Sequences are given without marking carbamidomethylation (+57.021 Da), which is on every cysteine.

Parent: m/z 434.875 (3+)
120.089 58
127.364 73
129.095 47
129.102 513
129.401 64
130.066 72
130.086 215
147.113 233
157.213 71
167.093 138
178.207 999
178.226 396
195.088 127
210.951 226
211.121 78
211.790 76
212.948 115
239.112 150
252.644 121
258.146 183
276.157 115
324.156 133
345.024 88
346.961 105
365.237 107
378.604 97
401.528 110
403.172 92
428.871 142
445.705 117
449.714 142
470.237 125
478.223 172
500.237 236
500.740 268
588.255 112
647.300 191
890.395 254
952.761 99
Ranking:
1. THRHDWGHEK [0.99]
Modifications: none
Chemical formula: C56H79N21O16
Explained intensity: 38%
Protein: Cystatin kininogen-type domain-containing protein (KNG1, G7MK69)
Protein's organism: Macaca mulatta
Order not fixed by the main ion series: T1-H2, R3-D5
Ion assignments: 129.10 = y1-H2O, 130.07 = y2-NH3 2+, 130.09 = y1-NH3, 147.11 = y1, 211.12 = a2, 239.11 = b2, 258.15 = y2-H2O, 276.16 = y2, 324.16 = b5 2+, 428.87 = precursor-H2O 3+, 445.71 = b7 2+, 470.24 = y4, 647.30 = b5, 890.40 = b7

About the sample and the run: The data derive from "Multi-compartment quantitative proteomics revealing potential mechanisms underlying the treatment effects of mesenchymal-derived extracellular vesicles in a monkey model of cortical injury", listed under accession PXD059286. The biological material was derived from Macaca mulatta. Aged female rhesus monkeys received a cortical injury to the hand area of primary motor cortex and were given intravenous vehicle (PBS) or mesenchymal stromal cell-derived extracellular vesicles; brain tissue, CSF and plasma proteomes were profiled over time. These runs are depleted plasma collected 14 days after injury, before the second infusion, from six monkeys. Sample conditions: material: depleted plasma; health: cortical injury of primary motor cortex; time: 14 days after injury (before second infusion). Peptides were produced with trypsin as the protease. The fragmentation method was HCD, and the measurements were made on Orbitrap Fusion Lumos.